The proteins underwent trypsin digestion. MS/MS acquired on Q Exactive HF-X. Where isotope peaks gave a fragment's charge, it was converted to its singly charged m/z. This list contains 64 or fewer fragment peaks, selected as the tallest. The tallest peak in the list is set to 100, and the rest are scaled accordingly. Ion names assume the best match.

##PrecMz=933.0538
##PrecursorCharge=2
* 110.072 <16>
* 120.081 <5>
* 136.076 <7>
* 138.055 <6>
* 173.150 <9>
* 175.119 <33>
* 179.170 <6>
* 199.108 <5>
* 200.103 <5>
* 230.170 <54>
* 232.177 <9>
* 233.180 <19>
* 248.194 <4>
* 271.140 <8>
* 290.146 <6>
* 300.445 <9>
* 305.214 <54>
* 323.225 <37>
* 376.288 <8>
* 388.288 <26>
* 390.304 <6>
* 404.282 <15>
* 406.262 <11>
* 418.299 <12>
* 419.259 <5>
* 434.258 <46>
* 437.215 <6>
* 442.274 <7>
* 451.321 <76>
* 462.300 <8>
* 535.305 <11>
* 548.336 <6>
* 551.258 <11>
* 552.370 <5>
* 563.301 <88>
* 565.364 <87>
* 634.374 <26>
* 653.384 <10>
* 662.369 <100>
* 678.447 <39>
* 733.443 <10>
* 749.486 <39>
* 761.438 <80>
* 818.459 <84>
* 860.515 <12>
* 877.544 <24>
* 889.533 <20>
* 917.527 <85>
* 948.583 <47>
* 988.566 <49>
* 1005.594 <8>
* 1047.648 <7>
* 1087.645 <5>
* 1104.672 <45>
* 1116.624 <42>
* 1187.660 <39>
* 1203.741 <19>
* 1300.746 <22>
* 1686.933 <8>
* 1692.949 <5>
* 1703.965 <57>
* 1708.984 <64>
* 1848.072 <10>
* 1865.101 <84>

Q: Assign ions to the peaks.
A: 451.321 (y1 +K[TMTpro]); 565.364 (y2 +N); 678.447 (y3 +I); 749.486 (y4 +A); 877.544 (y5 +Q); 948.583 (y6 +A); 1047.648 (y7 +V); 1104.672 (y8 +G); 1203.741 (y9 +V); 434.258 (b1 +[TMTpro]-E); 563.301 (b2 +E); 662.369 (b3 +V); 761.438 (b4 +V); 818.459 (b5 +G); 917.527 (b6 +V); 988.566 (b7 +A); 1116.624 (b8 +Q); 1187.660 (b9 +A); 1300.746 (b10 +I); 548.336 (y2-NH3); 860.515 (y5-NH3); 1087.645 (y8-NH3); 406.262 (a1); 535.305 (a2); 634.374 (a3); 733.443 (a4); 889.533 (a6); 1865.101 (p); 200.103 (internal AQ); 271.140 (internal AQA); 305.214 (cleaved tag)

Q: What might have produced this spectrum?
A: [TMTpro]-EEVVGVAQAINK[TMTpro], probability 0.99

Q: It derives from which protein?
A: cGMP-specific 3',5'-cyclic phosphodiesterase (PDE5A, O76074), residues 276 to 287.